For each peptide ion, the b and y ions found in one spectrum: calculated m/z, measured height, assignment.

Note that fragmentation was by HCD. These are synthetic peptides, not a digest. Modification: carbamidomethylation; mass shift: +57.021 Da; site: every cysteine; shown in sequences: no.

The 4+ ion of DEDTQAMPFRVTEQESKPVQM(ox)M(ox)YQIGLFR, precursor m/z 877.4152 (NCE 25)
175.119	23	y1
245.077	100	b2
322.187	17	y2
360.104	64	b3
461.151	72	b4
492.293	45	y4
589.210	21	b5
595.788	9	y9²⁺
605.377	27	y5
660.247	59	b6
733.436	22	y6
757.878	25	y12²⁺
791.288	26	b7
821.926	9	y13²⁺
865.442	17	y14²⁺
896.499	35	y7
906.124	88	y22³⁺
949.805	37	y23³⁺
973.484	42	y24³⁺
993.992	9	y16²⁺
1016.170	12	y25³⁺
1043.534	16	y8
1058.514	17	y17²⁺
1062.491	13	b27³⁺
1109.038	15	y18²⁺
1158.572	9	y19²⁺
1159.042	12	b20²⁺
1190.570	13	y9
1514.749	13	y12

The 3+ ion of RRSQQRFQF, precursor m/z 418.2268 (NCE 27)
157.108	7	b2²⁺
166.086	54	y1
200.624	5	b3²⁺
264.654	5	b4²⁺
328.683	6	b5²⁺
400.242	8	b3
406.734	10	b6²⁺
480.268	62	b7²⁺
544.297	17	b8²⁺
597.314	100	y4
725.373	6	y5
853.432	5	y6
940.464	7	y7

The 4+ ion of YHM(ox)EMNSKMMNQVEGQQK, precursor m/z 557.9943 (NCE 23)
147.113	2	y1
275.171	2	y2
295.151	2	y5²⁺
301.130	3	b2
344.685	4	y6²⁺
354.628	2	b5²⁺
408.714	1	y7²⁺
411.649	2	b6²⁺
455.165	2	b7²⁺
460.251	24	y4
471.852	13	b11³⁺
514.538	17	b12³⁺
547.561	3	b13³⁺
551.590	4	y14³⁺
577.208	2	b4
584.733	4	b9²⁺
589.294	100	y5
650.253	7	b10²⁺
688.362	20	y6
707.275	23	b11²⁺
761.361	1	y13²⁺
771.304	52	b12²⁺
820.838	4	b13²⁺
822.291	2	b6
909.323	1	b7

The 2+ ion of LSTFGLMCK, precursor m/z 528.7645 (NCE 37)
147.113	47	y1
201.123	47	b2
307.143	100	y2
438.184	50	y3
551.268	9	y4
608.289	74	y5
755.358	32	y6
856.406	25	y7
943.438	44	y8

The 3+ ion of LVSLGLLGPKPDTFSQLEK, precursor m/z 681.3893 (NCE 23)
147.113	2	y1
213.160	34	b2
300.192	5	b3
470.297	1	b5
532.767	2	y9²⁺
645.340	4	y11²⁺
673.851	13	y12²⁺
730.393	8	y13²⁺
786.935	3	y14²⁺
815.446	16	y15²⁺
852.446	2	y7
871.988	6	y16²⁺
915.504	100	y17²⁺
965.038	6	y18²⁺
1064.526	2	y9

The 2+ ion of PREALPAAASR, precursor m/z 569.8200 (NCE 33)
175.119	58	y1
254.161	56	b2
262.151	7	y2
333.188	9	y3
368.211	13	b7²⁺
383.204	14	b3
403.730	22	b8²⁺
404.225	15	y4
439.248	13	b9²⁺
454.241	5	b4
475.262	3	y5
521.294	28	y10²⁺
567.325	33	b5
572.315	100	y6
685.399	21	y7
735.415	24	b7
756.436	47	y8
806.452	29	b8
877.489	27	b9
885.479	98	y9
964.521	24	b10